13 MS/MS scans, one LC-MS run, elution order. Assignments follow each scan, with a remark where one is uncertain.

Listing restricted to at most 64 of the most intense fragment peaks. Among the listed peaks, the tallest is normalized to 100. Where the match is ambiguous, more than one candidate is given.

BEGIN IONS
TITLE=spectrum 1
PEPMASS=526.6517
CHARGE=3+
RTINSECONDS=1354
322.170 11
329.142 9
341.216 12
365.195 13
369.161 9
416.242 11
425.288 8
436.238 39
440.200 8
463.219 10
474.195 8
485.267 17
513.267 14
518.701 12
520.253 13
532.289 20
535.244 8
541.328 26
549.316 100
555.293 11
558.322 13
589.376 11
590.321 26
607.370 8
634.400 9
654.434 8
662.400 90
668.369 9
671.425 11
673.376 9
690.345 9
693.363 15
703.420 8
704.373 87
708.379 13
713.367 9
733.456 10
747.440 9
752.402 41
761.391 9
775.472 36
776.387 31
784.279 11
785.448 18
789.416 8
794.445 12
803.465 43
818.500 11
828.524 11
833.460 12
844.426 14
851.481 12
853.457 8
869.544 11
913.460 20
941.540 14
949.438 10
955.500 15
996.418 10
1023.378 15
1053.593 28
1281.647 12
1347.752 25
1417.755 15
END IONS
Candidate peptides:
1. NLHALILVN[Deamidated]NKISK [45%]
2. NLHALILVNN[Deamidated]KISK [10%]
The fragments leave the site open.
Assignments (first sequence): b3 = 365.195, b4 = 436.238, b5-NH3 = 532.289, b5 = 549.316, y5 = 589.376, y11 2+ = 607.370, b6 = 662.400, b7 = 775.472, y7-H2O = 785.448, y7 = 803.465

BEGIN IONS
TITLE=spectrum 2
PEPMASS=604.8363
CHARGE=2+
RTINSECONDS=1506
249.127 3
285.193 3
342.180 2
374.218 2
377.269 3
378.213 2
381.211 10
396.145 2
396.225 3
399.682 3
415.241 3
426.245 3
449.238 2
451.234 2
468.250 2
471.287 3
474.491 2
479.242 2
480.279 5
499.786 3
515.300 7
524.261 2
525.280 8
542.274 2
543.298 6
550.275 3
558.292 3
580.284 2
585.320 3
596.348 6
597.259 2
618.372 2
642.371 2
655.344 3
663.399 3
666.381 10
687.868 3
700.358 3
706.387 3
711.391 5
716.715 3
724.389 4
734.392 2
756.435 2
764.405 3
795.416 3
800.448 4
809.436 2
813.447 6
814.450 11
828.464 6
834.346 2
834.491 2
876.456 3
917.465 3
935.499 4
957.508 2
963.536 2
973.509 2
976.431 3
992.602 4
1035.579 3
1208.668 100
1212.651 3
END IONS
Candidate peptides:
1. LD[Dehydrated]GKFSVVYAK [85%]
Assignments: b4-H2O = 378.213, y3 = 381.211, b4 = 396.225, int(SVVY) = 449.238, y4 = 480.279, y9 2+ = 499.786, a5 = 515.300, b5-H2O = 525.280, b5 = 543.298, y6 = 666.381, b7-H2O = 711.391, y7 = 813.447, b8 = 828.464, b9-H2O = 973.509, parent = 1208.668

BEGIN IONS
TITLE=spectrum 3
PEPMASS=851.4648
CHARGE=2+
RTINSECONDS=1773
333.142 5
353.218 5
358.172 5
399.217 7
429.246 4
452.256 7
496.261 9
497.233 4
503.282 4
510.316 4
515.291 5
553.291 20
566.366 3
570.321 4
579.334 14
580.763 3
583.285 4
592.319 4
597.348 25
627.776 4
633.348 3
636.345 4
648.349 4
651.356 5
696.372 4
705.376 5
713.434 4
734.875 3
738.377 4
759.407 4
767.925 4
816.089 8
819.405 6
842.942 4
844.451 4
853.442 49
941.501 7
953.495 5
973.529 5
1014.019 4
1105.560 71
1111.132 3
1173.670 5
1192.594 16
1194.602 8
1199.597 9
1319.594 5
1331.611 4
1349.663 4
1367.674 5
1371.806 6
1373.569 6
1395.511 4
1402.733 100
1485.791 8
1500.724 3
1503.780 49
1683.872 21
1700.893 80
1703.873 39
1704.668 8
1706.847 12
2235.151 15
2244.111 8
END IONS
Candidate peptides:
1. VVTPLSPPTNLHLEAN [70%]
Assignments: y3 = 333.142, y10 2+ = 553.291, y5 = 583.285, y6 = 696.372, parent-NH3 2+ = 842.942, y10 = 1105.560, y11 = 1192.594, y13 = 1402.733, y14-H2O = 1485.791, y14 = 1503.780

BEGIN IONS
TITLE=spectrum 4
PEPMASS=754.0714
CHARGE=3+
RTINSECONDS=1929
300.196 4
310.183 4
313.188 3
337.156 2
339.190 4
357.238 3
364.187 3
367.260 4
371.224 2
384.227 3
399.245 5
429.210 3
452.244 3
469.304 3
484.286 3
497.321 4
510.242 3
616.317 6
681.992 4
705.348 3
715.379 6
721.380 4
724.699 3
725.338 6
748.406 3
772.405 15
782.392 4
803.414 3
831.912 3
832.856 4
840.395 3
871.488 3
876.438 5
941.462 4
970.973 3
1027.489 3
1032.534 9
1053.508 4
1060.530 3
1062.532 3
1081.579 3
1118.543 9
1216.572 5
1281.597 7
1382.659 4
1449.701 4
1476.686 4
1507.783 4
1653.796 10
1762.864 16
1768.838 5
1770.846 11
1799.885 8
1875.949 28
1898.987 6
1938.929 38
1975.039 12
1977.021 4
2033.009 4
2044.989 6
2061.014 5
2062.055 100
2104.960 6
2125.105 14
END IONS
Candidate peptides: no confident match

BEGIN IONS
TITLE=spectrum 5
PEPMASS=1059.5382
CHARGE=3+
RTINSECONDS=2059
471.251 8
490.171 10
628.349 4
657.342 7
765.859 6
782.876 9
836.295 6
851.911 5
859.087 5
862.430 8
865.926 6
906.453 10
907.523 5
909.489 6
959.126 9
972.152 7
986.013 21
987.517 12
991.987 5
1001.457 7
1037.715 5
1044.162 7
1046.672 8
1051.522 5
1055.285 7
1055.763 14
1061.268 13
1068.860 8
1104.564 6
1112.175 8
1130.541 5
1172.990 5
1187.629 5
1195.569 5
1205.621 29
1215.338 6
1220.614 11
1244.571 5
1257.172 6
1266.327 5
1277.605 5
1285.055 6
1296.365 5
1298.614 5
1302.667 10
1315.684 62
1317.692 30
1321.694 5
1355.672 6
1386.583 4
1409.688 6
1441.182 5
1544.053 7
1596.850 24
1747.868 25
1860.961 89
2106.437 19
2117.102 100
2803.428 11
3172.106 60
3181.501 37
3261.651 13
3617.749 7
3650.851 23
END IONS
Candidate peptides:
1. VNSAYQDKVSLPNYPAIPSDATLEVQSLR isolated at M+1 [60%]
Assignments: b16-NH3 2+ = 865.926, y18 2+ = 986.013, b11 = 1205.621, y23 2+ = 1257.172, b12 = 1302.667, y12 = 1315.684, y15 = 1596.850, b16 = 1747.868, b17 = 1860.961

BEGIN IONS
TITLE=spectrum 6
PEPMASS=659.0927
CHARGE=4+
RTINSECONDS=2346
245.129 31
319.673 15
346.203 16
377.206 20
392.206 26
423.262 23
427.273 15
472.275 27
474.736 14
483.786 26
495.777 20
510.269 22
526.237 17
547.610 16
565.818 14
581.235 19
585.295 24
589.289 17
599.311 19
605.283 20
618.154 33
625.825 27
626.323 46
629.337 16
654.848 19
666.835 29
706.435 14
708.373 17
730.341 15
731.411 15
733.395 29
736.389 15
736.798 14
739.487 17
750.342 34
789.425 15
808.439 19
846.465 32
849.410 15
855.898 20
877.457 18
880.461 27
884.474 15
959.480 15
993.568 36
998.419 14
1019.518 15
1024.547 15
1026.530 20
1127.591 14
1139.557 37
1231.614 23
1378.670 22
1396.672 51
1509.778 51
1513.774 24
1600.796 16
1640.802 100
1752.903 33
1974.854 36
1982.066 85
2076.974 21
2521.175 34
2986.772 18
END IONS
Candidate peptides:
1. FNKPFVFLMIEQN[Deamidated]TKSPLFM[Oxidation]GK [70%]
2. FNKPFVFLMIEQN[Deamidated]TKSP[Oxidation]LFMGK [10%]
The fragments leave the site open.
Assignments (first sequence): y14 3+ = 547.610, y15 3+ = 585.295, parent-NH3 4+ = 654.848, y6 = 708.373, y7-CH4SO = 731.411, b6 = 733.395, y15 2+ = 877.457, b7 = 880.461, b8 = 993.568, y9 = 1024.547, y10 = 1139.557, y12-H2O = 1378.670, y12 = 1396.672, y13 = 1509.778, y14 = 1640.802

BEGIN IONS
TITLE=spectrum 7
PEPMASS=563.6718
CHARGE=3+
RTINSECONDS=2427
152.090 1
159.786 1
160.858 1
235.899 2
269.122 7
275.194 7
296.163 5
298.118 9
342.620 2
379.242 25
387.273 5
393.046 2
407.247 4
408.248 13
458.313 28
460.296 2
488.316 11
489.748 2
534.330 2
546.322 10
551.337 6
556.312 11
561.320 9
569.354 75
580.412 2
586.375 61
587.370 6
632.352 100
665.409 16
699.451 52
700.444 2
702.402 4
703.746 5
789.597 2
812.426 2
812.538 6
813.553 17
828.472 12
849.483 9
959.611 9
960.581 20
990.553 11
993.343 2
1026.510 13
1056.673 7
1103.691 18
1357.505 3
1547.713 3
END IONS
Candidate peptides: not identified

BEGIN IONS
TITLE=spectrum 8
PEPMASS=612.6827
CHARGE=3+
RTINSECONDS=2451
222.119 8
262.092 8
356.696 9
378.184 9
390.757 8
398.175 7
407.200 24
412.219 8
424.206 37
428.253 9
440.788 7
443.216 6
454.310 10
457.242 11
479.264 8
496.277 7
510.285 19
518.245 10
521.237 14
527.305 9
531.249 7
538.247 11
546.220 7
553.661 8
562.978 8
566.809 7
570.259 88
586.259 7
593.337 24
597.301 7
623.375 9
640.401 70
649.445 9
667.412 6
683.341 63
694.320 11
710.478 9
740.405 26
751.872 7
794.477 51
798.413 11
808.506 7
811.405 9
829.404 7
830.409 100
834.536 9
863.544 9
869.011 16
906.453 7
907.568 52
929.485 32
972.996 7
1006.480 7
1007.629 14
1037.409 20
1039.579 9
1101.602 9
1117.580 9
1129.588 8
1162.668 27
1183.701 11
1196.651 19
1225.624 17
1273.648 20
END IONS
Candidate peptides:
1. [Carbamidomethyl]-VLEKLPGLVFLYMEK [60%]
2. VLEK[Carbamidomethyl]LPGLVFLYMEK [10%]
The fragments leave the site open.
Assignments (first sequence): y3 = 407.200, b4-NH3 = 510.285, y4 = 570.259, b5-NH3 = 623.375, b5 = 640.401, y5 = 683.341, b7 = 794.477, y6 = 830.409, b8 = 907.568, y7 = 929.485, y10 = 1196.651

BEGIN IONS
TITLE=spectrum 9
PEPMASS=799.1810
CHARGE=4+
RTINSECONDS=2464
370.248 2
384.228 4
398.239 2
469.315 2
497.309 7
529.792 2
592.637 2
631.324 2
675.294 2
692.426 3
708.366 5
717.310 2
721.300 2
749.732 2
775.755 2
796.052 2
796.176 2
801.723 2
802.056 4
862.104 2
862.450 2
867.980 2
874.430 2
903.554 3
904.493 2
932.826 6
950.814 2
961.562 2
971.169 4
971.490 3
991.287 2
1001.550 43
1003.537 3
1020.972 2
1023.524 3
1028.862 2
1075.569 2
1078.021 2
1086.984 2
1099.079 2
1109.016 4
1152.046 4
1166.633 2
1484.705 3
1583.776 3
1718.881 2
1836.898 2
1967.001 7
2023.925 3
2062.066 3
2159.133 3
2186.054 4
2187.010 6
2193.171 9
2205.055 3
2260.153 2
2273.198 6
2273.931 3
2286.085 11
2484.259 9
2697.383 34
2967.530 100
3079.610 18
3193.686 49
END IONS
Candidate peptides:
1. LLGNVLVC[Carbamidomethyl]VLAH[Carbamidomethyl]HFGKEFTPPVQAAYQK [15%]
2. LLGNVLVC[Carbamidomethyl]VLAHH[Carbamidomethyl]FGKEFTPPVQAAYQK [15%]
3. LLGNVLVC[Carbamidomethyl]VLAHHFGK[Carbamidomethyl]EFTPPVQAAYQK [5%]
The fragments leave the site open.
Assignments (first sequence): a4 = 370.248, b4 = 398.239, a5 = 469.315, b5 = 497.309, b7-NH3 = 692.426, y6 = 708.366, y20 3+ = 775.755, y22 3+ = 862.104, y8 = 904.493, y24 3+ = 932.826, y9 = 1001.550, b19 = 2193.171, b20-NH3 = 2273.198, y23 = 2697.383, y26 = 2967.530, parent = 3193.686

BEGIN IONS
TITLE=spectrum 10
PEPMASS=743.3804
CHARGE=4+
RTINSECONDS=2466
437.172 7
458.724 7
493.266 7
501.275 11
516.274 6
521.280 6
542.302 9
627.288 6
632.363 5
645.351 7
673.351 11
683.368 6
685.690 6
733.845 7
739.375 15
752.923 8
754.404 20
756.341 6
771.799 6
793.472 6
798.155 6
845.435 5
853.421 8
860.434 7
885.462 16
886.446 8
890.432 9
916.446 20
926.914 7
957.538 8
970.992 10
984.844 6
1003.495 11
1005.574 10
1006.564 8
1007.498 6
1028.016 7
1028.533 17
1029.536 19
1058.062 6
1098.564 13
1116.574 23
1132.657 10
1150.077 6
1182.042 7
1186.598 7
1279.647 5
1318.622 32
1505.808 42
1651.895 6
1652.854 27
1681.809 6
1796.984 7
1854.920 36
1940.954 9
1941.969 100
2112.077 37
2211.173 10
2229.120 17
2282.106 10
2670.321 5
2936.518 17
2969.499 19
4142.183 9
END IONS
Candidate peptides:
1. KHYLMWGLSSDFWGEKPNLSYIIGK isolated at M+1 [90%]
Assignments: b7 2+ = 458.724, b4 = 542.302, a5 = 645.351, b5 = 673.351, y13 2+ = 752.923, y7 = 793.472, b7 = 916.446, y17 2+ = 970.992, b8 = 1029.536, b9-H2O = 1098.564, b9 = 1116.574, y10 = 1132.657, b11 = 1318.622, y14 = 1651.895, y17 = 1940.954, y17 iso1 = 1941.969, parent = 2969.499

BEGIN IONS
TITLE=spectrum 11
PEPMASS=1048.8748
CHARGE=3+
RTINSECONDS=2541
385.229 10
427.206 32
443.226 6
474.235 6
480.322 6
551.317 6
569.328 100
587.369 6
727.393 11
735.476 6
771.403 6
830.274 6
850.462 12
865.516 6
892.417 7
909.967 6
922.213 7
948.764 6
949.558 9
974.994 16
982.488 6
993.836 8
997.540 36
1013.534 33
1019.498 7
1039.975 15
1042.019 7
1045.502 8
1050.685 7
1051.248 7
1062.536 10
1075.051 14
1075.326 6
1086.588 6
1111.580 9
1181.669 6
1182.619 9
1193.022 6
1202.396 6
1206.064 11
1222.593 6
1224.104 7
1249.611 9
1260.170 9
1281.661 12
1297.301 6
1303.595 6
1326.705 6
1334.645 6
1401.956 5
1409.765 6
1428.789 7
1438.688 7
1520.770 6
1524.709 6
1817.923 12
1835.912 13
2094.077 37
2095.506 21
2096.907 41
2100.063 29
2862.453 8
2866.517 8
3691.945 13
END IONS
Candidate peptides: unidentified

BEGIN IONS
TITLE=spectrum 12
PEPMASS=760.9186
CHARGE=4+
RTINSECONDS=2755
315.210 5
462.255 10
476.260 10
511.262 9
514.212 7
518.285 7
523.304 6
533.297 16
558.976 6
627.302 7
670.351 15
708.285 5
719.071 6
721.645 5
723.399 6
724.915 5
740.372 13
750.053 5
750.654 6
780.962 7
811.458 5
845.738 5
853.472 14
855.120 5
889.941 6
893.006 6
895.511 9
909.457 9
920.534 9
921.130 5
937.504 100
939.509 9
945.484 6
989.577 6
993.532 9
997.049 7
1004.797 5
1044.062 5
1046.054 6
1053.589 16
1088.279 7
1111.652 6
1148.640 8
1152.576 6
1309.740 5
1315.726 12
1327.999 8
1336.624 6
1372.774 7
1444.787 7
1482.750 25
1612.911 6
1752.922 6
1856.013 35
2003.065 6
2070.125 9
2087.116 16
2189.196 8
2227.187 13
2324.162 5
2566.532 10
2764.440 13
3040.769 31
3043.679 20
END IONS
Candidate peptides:
1. LLSH[Oxidation]C[Carbamidomethyl]LLVTLAAHLPAEFTPAVHASLDK [35%]
Assignments: y4 = 462.255, int(PAVHA) = 476.260, y10-NH3 2+ = 511.262, b9-H2O 2+ = 518.285, y5 = 533.297, b5 = 627.302, y6 = 670.351, b13 2+ = 723.399, b6 = 740.372, b7 = 853.472, y9 = 937.504, b9 = 1053.589, b10-H2O = 1148.640, y14 = 1482.750, b17 = 1856.013, b18 = 2003.065

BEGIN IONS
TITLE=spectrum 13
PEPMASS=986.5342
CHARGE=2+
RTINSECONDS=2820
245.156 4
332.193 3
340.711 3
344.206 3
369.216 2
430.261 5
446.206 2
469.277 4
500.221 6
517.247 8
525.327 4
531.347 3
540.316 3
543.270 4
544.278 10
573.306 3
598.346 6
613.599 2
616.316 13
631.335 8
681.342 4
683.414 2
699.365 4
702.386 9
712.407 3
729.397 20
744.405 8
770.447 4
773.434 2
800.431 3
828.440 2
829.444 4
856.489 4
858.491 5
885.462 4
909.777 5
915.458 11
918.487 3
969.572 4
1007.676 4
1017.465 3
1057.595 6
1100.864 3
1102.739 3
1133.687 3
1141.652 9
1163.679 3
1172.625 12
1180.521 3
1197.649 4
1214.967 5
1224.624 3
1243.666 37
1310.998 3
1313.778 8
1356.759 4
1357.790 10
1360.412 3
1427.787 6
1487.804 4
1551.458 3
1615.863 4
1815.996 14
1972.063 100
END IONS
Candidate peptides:
1. VGLSGMAIADVTLLSGFHAL [99%]
Assignments: y5 = 544.278, b7 = 616.316, b8 = 729.397, y7 = 744.405, b9 = 800.431, b18 2+ = 885.462, b10 = 915.458, y10 = 1057.595, y11 = 1172.625, y12 = 1243.666, y13 = 1356.759, y14 = 1427.787, y16 = 1615.863, y18 = 1815.996, parent = 1972.063

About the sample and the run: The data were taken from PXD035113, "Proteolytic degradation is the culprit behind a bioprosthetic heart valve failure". Organism(s): Homo sapiens. Peptides were produced with trypsin as the protease. Mass spectrometer: maXis.